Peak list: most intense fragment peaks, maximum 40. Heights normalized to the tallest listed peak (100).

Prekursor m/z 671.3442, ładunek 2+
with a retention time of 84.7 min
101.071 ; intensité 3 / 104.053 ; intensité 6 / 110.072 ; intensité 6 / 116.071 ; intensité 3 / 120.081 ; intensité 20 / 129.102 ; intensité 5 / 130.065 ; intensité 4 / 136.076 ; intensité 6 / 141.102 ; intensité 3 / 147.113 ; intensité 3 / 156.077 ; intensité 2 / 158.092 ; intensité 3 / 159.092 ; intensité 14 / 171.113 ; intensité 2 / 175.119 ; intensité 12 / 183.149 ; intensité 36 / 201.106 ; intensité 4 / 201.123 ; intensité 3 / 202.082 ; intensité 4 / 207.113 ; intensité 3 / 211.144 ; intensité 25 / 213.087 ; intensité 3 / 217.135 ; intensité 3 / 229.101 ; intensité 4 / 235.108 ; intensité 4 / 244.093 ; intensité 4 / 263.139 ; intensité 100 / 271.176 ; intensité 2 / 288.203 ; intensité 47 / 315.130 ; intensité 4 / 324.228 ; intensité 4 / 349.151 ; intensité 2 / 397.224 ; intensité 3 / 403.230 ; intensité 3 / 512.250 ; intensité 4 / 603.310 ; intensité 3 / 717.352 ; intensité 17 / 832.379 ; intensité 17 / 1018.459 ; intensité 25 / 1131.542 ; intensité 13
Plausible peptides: {"LPLWDNAEDLR": "99%"}
Mods: none
Elemental formula: C60H92N16O19
Precursor mass error: +1.0 ppm
Backbone bonds with an ion: 8 of 10
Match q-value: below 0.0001
Neutral mass: 1340.674 Da
Fragment ions:
y1-17	158.092
imm. W	159.092
y1	175.119
a2	183.149
b2	211.144
y2-17	271.176
y2	288.203
internal NAE	315.130
b3	324.228
internal PLW	397.224
y3	403.230
internal PLWD	512.250
y5	603.310
y6	717.352
y7	832.379
y8	1018.459
y9	1131.542

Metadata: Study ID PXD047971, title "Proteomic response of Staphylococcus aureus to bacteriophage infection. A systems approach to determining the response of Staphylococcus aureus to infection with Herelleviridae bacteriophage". The specimen is from Staphylococcus aureus. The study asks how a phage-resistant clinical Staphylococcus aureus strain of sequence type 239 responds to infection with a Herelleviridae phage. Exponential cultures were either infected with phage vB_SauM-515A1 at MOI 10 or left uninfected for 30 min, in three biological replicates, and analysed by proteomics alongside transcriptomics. Experimental condition: strain: SA191REV (sequence type 239); material: cells; medium: LB. Digest: trypsin. The mass spectrometer used for acquisition was Q Exactive HF.